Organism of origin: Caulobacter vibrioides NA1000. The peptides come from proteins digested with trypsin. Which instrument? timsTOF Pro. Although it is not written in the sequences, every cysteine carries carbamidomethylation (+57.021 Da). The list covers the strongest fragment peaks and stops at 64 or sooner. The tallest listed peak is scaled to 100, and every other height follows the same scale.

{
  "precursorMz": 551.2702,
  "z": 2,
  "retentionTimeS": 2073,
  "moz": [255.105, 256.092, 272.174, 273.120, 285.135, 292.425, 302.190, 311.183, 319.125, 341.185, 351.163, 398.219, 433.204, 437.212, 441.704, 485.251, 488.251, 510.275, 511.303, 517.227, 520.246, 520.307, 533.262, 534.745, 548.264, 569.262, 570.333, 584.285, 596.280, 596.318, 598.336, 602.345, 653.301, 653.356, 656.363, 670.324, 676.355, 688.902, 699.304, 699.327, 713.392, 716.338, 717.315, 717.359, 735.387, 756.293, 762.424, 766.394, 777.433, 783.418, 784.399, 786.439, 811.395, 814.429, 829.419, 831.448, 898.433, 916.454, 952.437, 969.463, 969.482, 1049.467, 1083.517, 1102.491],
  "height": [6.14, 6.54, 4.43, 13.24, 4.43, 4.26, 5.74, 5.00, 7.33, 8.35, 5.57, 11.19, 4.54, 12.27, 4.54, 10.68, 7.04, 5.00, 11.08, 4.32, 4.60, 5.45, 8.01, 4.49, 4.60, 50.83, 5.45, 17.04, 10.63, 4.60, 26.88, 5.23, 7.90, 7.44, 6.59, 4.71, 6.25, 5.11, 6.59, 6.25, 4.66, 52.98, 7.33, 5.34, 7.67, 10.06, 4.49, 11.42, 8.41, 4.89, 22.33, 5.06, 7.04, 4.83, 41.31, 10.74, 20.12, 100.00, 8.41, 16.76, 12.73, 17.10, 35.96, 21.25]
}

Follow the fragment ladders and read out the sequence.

The precursor sits at m/z 551.2702 with charge 2+, so the neutral mass is 1100.526 Da.

y ions read from the C-terminal end; the starting point is water plus a proton (19.018):
y? 319.125: +300.107 = tentatively H + Y, or N + W, order unknown
y? 569.262: +250.137 = tentatively H + L/I, order unknown
y? 716.338: +147.076 = F
y? 829.419: +113.081 = L/I
y? 916.454: +87.035 = S
Gap from the last y ion to MH+: 185.08 = tentatively A + N, or G + Q, order unknown

b series, N-terminal end first, starting from the mass of a proton (1.007):
b? 273.120: +272.113 = a gap that this step does not resolve
b? 533.262: +260.142 = tentatively F + L/I, order unknown
b? 670.324: +137.062 = H
b? 783.418: +113.094 = L/I
b? 969.482: +186.064 = tentatively W, or A + D, or E + G, order unknown
Going from the last b ion to the whole peptide (MH+ minus water): 114.04 = N

From these steps alone: {185.08}SLFHL{186.064}N. Read L as L or I.

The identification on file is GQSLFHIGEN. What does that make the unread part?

- GQ: calculated 185.080, observed 185.08
- GE: calculated 186.064, observed 186.064
Peptide mass: 1100.525 Da (calculated).

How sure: confident
Assigned peaks:
* 319.125 = y3
* 569.262 = y5
* 285.135 = y5^2+
* 716.338 = y6
* 829.419 = y7
* 916.454 = y8
* 273.120 = b3
* 533.262 = b5
* 670.324 = b6
* 783.418 = b7
* 969.482 = b9
* 485.251 = b9^2+
* 699.304 = y6-17
* 811.395 = y7-18
* 898.433 = y8-18
* 255.105 = b3-18
* 256.092 = b3-17
* 653.301 = b6-17
* 766.394 = b7-17
* 952.437 = b9-17
* 398.219 = internal LFH
* 437.212 = internal HIGE
* 511.303 = internal LFHI